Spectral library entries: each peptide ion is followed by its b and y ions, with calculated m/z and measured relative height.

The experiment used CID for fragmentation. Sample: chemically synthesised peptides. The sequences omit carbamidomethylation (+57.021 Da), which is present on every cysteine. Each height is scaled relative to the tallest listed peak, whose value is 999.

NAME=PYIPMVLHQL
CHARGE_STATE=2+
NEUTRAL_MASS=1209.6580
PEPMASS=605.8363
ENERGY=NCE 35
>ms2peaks
260.160 <17> y2,
261.123 <480> b2,
370.710 <3> y6^2+,
374.207 <333> b3,
397.219 <48> y3,
419.236 <12> y7^2+,
471.260 <11> b4,
475.778 <72> y8^2+,
476.260 <18> b8^2+,
510.303 <70> y4,
540.289 <106> b9^2+,
557.310 <4> y9^2+,
609.372 <1> y5,
701.369 <64> b6,
740.412 <19> y6,
814.453 <30> b7,
837.465 <999> y7,
950.549 <141> y8,
951.512 <65> b8,
1079.571 <2> b9,
1113.613 <13> y9

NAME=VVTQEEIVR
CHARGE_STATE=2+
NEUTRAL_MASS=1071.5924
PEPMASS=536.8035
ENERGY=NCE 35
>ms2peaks
175.119 <49> y1,
199.144 <170> b2,
274.187 <82> y2,
300.192 <54> b3,
323.182 <1> y5^2+,
387.211 <84> y6^2+,
387.271 <84> y3,
437.735 <890> y7^2+,
516.314 <107> y4,
557.293 <49> b5,
645.357 <250> y5,
686.336 <39> b6,
773.415 <162> y6,
799.420 <67> b7,
874.463 <999> y7,
898.488 <85> b8,
973.531 <24> y8

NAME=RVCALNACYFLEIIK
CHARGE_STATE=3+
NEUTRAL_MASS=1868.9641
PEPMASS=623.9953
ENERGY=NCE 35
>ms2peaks
187.144 <5> y3^2+,
208.607 <3> b3^2+,
244.126 <25> b4^2+,
256.177 <6> b2,
260.197 <124> y2,
300.668 <68> b5^2+,
373.281 <124> y3,
381.742 <46> y6^2+,
393.208 <260> b7^2+,
416.207 <43> b3,
463.273 <133> y7^2+,
473.223 <184> b8^2+,
487.245 <81> b4,
502.324 <226> y4,
543.289 <298> y8^2+,
554.755 <193> b9^2+,
578.807 <236> y9^2+,
600.329 <175> b5,
615.408 <499> y5,
628.289 <33> b10^2+,
635.829 <46> y10^2+,
684.831 <305> b11^2+,
692.371 <43> y11^2+,
714.372 <140> b6,
749.352 <436> b12^2+,
762.476 <418> y6,
785.409 <105> b7,
805.895 <470> b13^2+,
857.439 <10> y14^2+,
862.437 <999> b14^2+,
925.539 <272> y7,
945.439 <99> b8,
1085.570 <97> y8,
1108.503 <34> b9,
1156.607 <24> y9,
1255.571 <3> b10,
1270.650 <23> y10,
1497.698 <3> b12